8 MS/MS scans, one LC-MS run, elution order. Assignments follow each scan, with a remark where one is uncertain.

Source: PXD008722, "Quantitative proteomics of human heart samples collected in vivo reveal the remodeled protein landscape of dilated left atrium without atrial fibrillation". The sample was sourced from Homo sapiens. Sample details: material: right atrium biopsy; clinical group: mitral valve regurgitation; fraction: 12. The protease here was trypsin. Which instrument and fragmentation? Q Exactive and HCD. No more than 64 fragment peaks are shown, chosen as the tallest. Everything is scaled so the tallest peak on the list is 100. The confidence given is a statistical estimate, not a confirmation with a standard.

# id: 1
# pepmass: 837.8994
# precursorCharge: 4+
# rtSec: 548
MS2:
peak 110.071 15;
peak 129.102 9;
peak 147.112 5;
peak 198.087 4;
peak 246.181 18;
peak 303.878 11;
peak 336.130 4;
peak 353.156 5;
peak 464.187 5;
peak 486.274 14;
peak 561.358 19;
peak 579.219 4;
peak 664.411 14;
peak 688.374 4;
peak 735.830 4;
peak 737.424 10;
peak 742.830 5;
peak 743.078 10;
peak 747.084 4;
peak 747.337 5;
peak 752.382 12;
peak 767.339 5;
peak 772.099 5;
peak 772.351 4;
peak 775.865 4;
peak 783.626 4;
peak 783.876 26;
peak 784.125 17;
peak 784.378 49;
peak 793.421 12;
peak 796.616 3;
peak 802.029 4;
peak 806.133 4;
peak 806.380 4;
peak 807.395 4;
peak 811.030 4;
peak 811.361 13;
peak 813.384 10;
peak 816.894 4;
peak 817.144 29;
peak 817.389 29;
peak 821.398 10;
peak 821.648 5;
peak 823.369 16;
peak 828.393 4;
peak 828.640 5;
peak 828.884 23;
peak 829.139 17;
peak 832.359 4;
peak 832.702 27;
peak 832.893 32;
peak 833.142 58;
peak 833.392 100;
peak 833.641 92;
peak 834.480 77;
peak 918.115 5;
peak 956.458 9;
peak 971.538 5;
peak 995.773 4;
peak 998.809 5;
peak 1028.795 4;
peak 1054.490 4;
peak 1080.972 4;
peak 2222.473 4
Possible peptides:
1) QSHQDEETGHGQRGSIKEM[+15.9949]SHHPPGHTVVK picked at isotope +2 (55%)
2) none of these (45%)
Explained peaks:
ion	m/z
immonium H	110.071
y1-H2O	129.102
y1	147.112
b2-H2O	198.087
y2	246.181
b3-NH3	336.130
b3	353.156
b4-NH3	464.187
y9²⁺	486.274
b5-NH3	579.219
y7	737.424
y28⁴⁺	783.626
y28⁴⁺ isotope	783.876
y28⁴⁺ 2nd isotope	784.125
y28⁴⁺ 3rd isotope	784.378
prec-CH4SO⁴⁺	821.398
prec-CH4SO⁴⁺ isotope	821.648
prec-H2O⁴⁺	832.893
prec-NH3⁴⁺	833.142
prec-NH3⁴⁺ isotope	833.392
prec-NH3⁴⁺ 2nd isotope	833.641
y8	834.480
y9	971.538
y27³⁺	998.809

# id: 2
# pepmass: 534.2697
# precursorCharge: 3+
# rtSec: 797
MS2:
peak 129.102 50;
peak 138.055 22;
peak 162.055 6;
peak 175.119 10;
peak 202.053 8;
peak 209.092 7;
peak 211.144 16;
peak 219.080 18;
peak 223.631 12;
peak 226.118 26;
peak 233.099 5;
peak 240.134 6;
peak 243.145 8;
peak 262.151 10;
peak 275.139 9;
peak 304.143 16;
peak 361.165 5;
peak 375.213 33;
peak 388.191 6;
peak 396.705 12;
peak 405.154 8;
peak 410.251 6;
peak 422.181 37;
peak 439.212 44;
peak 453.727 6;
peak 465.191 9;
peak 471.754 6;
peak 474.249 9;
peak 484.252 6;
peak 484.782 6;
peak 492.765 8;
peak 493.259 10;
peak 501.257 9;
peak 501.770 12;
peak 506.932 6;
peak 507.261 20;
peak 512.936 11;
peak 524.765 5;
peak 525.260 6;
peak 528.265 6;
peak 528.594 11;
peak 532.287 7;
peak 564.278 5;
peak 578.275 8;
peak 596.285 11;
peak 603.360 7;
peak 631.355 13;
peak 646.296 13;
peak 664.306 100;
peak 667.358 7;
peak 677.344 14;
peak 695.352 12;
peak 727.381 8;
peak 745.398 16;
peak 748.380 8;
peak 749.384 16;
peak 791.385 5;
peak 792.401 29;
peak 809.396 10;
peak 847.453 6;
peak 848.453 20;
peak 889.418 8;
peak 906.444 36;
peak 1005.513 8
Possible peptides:
1) RM[+31.9898]YIVNKEIC[+57.0215]SR (85%)
2) none of these (15%)
Theoretical neutral mass: 1599.7861 Da
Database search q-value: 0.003
Source protein: Microfibrillar-associated protein 5 (MFAP5, Q13361)
Taxon: Homo sapiens
Explained peaks:
ion	m/z
y1	175.119
b3-H2O²⁺	233.099
int(NK)	243.145
y2	262.151
y6-NH3²⁺	388.191
y6²⁺	396.705
y3-NH3	405.154
y3	422.181
y7²⁺	453.727
b3-H2O	465.191
b8-H2O²⁺	524.765
b8-NH3²⁺	525.260
prec-H2O³⁺	528.265
prec-NH3³⁺	528.594
b4-H2O	578.275
b4	596.285
y5-H2O	646.296
y5	664.306
a5	667.358
b5-H2O	677.344
b5	695.352
b6-H2O	791.385
y6	792.401
b6	809.396
y7-NH3	889.418
y7	906.444
y8	1005.513

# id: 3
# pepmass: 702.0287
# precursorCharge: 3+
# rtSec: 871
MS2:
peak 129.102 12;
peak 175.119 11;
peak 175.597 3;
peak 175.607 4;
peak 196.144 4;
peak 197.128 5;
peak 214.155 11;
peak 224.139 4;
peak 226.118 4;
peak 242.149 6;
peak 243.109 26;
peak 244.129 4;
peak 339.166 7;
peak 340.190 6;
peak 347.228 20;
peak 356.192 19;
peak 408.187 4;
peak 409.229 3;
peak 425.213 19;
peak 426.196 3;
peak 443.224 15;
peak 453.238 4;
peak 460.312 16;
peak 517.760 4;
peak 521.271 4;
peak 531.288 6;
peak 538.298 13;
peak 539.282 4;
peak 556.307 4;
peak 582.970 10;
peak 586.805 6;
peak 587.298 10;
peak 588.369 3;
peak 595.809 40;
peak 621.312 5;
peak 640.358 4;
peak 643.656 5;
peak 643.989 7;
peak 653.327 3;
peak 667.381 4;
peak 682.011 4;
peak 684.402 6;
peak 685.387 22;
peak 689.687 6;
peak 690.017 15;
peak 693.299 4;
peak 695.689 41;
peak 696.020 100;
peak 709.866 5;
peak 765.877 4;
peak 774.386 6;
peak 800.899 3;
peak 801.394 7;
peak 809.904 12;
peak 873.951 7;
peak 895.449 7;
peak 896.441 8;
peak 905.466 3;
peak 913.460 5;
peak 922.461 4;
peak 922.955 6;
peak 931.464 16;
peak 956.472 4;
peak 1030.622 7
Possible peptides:
1) QLDKAELDERPEGGRPHR picked at isotope +1 (99%)
Theoretical neutral mass: 2102.0617 Da
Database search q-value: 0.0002
Source protein: RNA-binding protein 20 (RBM20, Q5T481)
Taxon: Homo sapiens
Explained peaks:
ion	m/z
y1	175.119
a2	214.155
b2-H2O	224.139
b2	242.149
int(DK)	244.129
b3-H2O	339.166
y6²⁺	340.190
y3	409.229
y8²⁺	453.238
y9²⁺	531.288
b5-H2O	538.298
b5-NH3	539.282
b5	556.307
y15³⁺	582.970
y10-H2O²⁺	586.805
y10-NH3²⁺	587.298
y10²⁺	595.809
y16³⁺	621.312
y11²⁺	653.327
prec-H2O³⁺	695.689
prec-NH3³⁺	696.020
y12²⁺	709.866
y13-NH3²⁺	765.877
y13²⁺	774.386
y14-H2O²⁺	800.899
y14-NH3²⁺	801.394
y14²⁺	809.904
y15²⁺	873.951
b8-H2O	895.449
y8	905.466
b8	913.460
y16-H2O²⁺	922.461
y16-NH3²⁺	922.955
y16²⁺	931.464
b17-NH3²⁺	956.472

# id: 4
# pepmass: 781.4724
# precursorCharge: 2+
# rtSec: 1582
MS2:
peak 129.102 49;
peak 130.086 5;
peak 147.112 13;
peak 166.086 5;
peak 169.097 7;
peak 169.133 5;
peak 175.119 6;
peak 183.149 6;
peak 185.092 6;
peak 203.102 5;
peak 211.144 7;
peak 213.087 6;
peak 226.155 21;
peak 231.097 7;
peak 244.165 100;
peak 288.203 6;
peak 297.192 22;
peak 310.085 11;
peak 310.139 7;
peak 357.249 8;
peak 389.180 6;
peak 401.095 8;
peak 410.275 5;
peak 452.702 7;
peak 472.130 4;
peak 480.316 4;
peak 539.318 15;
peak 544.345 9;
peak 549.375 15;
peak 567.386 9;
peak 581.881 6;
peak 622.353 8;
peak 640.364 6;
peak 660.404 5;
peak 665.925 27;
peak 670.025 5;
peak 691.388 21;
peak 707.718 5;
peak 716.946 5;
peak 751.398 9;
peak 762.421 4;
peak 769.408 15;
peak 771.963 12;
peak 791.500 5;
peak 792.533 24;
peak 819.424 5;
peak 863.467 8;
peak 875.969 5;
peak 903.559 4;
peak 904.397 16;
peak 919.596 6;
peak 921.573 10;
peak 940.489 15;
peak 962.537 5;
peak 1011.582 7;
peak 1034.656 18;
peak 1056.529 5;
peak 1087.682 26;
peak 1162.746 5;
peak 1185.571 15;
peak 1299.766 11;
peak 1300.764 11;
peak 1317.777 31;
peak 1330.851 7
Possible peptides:
1) ETPAKLEPKPIIPK picked at isotope +1 (99%)
Theoretical neutral mass: 1559.9287 Da
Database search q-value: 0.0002
Source protein: Junctophilin-2 (JPH2, Q9BR39)
Taxon: Homo sapiens
Explained peaks:
ion	m/z
y1-H2O	129.102
y1-NH3	130.086
y1	147.112
int(PA)	169.097
int(PI-CO)	183.149
a2	203.102
int(PI)	211.144
b2-H2O	213.087
y2-H2O	226.155
b2	231.097
y2	244.165
int(PAK)	297.192
b3-H2O	310.139
y3	357.249
int(PAKL)	410.275
int(PAKLE)	539.318
int(PKPII)	549.375
y5	567.386
y10²⁺	581.881
b6-H2O	622.353
b6	640.364
y12²⁺	665.925
b7-H2O	751.398
b7	769.408
prec-H2O²⁺	771.963
y7	792.533
y8-H2O	903.559
y8	921.573
y9	1034.656
y10	1162.746
b12-H2O	1299.766
b12-H2O isotope	1300.764
b12	1317.777
y12	1330.851

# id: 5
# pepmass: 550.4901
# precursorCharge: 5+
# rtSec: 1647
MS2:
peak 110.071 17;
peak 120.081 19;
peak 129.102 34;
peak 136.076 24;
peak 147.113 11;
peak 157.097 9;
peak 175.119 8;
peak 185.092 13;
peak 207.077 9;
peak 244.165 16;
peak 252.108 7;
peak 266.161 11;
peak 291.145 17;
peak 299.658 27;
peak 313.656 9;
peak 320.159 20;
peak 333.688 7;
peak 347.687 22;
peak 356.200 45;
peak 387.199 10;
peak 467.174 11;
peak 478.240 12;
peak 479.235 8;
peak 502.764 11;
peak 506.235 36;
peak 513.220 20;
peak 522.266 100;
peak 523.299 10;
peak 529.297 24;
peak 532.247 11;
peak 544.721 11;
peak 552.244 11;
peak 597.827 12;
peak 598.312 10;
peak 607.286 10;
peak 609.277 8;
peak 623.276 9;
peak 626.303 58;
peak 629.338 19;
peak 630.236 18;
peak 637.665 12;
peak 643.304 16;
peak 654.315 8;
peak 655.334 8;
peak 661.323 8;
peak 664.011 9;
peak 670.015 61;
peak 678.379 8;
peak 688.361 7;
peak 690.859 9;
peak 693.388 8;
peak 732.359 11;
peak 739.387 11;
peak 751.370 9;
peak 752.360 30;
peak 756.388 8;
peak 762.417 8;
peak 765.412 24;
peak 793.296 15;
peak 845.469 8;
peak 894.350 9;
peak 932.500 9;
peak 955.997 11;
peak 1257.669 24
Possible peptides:
1) FNHNLLPSETAHKPDLSSKTPTSPK picked at isotope +2 (99%)
Theoretical neutral mass: 2745.4086 Da
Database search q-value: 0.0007
Source protein: Tight junction protein 1 (TJP1, Q07157)
Taxon: Homo sapiens
Explained peaks:
ion	m/z
immonium H	110.071
immonium F	120.081
y1-H2O	129.102
y1	147.113
y3-H2O²⁺	157.097
y2	244.165
b5²⁺	313.656
int(HKPD)	478.240
int(NHNL)	479.235
b4	513.220
y10²⁺	523.299
y5	529.297
a5	598.312
b5-NH3	609.277
int(PSETAH)	623.276
b5	626.303
y12²⁺	629.338
y18³⁺	637.665
y19³⁺	670.015
y13²⁺	693.388
b6	739.387
y8	845.469
y9	932.500
y18²⁺	955.997
y12	1257.669

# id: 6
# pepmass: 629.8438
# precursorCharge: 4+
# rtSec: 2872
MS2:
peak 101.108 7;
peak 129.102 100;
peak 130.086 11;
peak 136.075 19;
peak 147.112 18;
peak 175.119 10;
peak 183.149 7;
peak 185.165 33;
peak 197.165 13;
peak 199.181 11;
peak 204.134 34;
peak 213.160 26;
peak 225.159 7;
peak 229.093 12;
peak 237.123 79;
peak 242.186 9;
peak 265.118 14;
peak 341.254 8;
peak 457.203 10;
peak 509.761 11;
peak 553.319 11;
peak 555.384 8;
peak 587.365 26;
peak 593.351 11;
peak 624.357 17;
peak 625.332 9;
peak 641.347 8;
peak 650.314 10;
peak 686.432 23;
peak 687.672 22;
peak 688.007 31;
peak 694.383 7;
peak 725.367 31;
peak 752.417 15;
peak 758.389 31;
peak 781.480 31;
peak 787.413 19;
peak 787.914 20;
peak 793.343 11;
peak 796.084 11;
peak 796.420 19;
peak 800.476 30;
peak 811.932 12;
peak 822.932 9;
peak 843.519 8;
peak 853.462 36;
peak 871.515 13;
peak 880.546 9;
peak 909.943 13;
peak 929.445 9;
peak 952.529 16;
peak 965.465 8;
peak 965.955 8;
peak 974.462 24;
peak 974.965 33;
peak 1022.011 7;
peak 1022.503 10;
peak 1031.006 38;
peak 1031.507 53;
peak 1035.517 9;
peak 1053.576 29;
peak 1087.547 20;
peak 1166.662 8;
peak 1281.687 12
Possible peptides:
1) FRVLAVNAAGESDPAHVPEPVLVK picked at isotope +1 (85%)
2) none of these (15%)
Theoretical neutral mass: 2514.3595 Da
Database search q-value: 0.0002
Source protein: Titin (TTN, Q8WZ42)
Taxon: Homo sapiens
Explained peaks:
ion	m/z
immonium K	101.108
y1-H2O	129.102
y1-NH3	130.086
y1	147.112
y3-H2O	341.254
y5	555.384
b5	587.365
y11²⁺	593.351
b6	686.432
y13²⁺	694.383
y7	781.480
y15²⁺	787.413
y15²⁺ isotope	787.914
b7	800.476
y16²⁺	822.932
a8	843.519
b8	871.515
y8	880.546

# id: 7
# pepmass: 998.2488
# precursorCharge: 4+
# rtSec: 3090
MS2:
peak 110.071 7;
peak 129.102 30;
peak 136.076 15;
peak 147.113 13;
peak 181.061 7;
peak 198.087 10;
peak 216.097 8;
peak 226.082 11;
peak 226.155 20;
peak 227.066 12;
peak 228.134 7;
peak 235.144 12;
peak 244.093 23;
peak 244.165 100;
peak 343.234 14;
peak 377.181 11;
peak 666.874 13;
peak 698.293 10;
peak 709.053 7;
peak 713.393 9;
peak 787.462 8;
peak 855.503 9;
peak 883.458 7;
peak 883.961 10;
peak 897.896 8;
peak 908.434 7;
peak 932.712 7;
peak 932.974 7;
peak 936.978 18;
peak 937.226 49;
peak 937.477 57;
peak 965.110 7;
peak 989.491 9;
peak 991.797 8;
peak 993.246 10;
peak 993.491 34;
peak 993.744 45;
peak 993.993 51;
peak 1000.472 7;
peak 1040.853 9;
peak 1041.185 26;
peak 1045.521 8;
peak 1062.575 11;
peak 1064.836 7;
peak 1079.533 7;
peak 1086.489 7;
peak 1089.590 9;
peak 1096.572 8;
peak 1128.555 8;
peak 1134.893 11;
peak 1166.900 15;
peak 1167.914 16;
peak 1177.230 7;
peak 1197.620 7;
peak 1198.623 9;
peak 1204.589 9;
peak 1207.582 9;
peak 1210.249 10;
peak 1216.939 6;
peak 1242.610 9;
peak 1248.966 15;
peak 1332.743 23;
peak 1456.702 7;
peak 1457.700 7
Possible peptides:
1) QDPGTELLHC[+57.0215]ENEDLIC[+57.0215]FKDIKPAATHHYLVVPK picked at isotope +2 (70%)
2) QDPGTELLHC[+57.0215]EN[+0.9840]EDLIC[+57.0215]FKDIKPAATHHYLVVPK picked at isotope +1 (20%)
Deamidation and a 13C precursor both add about 1 Da.
Source protein: Adenosine 5'-monophosphoramidase HINT3 (HINT3, Q9NQE9)
Taxon: Homo sapiens
Explained peaks, assuming the first:
ion	m/z
immonium H	110.071
y1-H2O	129.102
immonium Y	136.076
y1	147.113
a2	216.097
b2-H2O	226.082
y2-H2O	226.155
b2-NH3	227.066
b2	244.093
y2	244.165
y3	343.234
y12²⁺	666.874
y14²⁺	787.462
y7	855.503
y32⁴⁺	936.978
y32⁴⁺ isotope	937.226
y32⁴⁺ 2nd isotope	937.477
prec-H2O⁴⁺	993.246
prec-NH3⁴⁺	993.491
prec-NH3⁴⁺ isotope	993.744
prec-NH3⁴⁺ 2nd isotope	993.993
y26³⁺	1045.521
y18²⁺	1062.575
y12	1332.743

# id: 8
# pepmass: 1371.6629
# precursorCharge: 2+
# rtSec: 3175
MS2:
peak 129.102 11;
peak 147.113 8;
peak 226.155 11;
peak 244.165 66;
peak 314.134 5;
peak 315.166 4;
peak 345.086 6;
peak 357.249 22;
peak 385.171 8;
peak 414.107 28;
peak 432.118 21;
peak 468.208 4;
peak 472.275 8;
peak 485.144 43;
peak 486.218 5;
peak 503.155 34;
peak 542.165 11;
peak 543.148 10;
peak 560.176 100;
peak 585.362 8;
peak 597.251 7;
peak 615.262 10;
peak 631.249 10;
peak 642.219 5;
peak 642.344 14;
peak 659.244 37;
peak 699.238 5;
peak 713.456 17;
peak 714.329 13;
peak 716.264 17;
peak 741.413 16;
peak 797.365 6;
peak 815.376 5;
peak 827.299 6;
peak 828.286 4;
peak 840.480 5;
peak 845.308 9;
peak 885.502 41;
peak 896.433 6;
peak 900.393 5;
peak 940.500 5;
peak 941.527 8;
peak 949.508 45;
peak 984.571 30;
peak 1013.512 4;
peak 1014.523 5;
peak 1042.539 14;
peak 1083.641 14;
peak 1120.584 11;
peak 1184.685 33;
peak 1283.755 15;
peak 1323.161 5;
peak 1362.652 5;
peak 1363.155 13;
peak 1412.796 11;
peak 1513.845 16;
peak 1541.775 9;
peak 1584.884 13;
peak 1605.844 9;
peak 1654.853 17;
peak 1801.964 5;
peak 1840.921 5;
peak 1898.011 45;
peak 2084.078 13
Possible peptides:
1) C[+57.0215]SN[-17.0265]SAGVGEPSEATEVTVVGDKLDIPK (70%)
2) none of these (30%)
Explained peaks:
ion	m/z
y1-H2O	129.102
y1	147.113
y2-H2O	226.155
y2	244.165
int(EPS)	314.134
int(SAGV)	315.166
b3	345.086
y3	357.249
int(PSEA)	385.171
b4-H2O	414.107
b4	432.118
y4	472.275
b5-H2O	485.144
int(PSEAT)	486.218
b5	503.155
b6-H2O	542.165
b6-NH3	543.148
b6	560.176
y5	585.362
int(PSEATE)	615.262
a7	631.249
b7-NH3	642.219
b7	659.244
b8-NH3	699.238
y6	713.456
b8	716.264
b9-H2O	827.299
b9-NH3	828.286
b9	845.308
y8	885.502
y18-H2O²⁺	940.500
y18²⁺	949.508
y9	984.571
y20²⁺	1042.539
y10	1083.641
y22²⁺	1120.584
y11	1184.685
y12	1283.755
prec-H2O²⁺	1362.652
prec-NH3²⁺	1363.155
y13	1412.796
y14	1513.845
y15	1584.884
y18	1898.011
y20	2084.078